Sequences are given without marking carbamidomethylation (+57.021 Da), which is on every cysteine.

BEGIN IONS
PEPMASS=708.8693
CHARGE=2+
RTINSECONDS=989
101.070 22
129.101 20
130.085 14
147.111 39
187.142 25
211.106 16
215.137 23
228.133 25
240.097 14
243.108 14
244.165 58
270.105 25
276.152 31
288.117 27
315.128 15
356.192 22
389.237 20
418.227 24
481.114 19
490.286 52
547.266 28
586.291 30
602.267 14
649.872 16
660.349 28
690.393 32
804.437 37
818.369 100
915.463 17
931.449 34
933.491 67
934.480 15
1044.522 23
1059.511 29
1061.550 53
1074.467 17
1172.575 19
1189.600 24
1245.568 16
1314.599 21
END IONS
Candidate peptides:
* INQQENSLTLEK [about even]
* LNQQENSLTLEK [about even]
Neutral mass: 1415.724 Da
Peak labels (best match):
101.07: Q immonium
129.10: y1-18
130.09: y1-17
147.11: y1
187.14: internal LT-28
211.11: b2-17
215.14: internal LT
228.13: b2
243.11: internal NQ
276.15: y2
356.19: b3
389.24: y3
490.29: y4
586.29: y10-18^2
690.39: y6
804.44: y7
915.46: y8-18
933.49: y8
1044.52: y9-17
1061.55: y9
1172.58: y10-17
1189.60: y10

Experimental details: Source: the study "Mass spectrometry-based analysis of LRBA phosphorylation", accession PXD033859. The material is from Mus musculus. Sample details: strain: HEK293T; extract: trypsin digest. The protease here was trypsin. Tandem mass spectra were obtained on Orbitrap Fusion Lumos.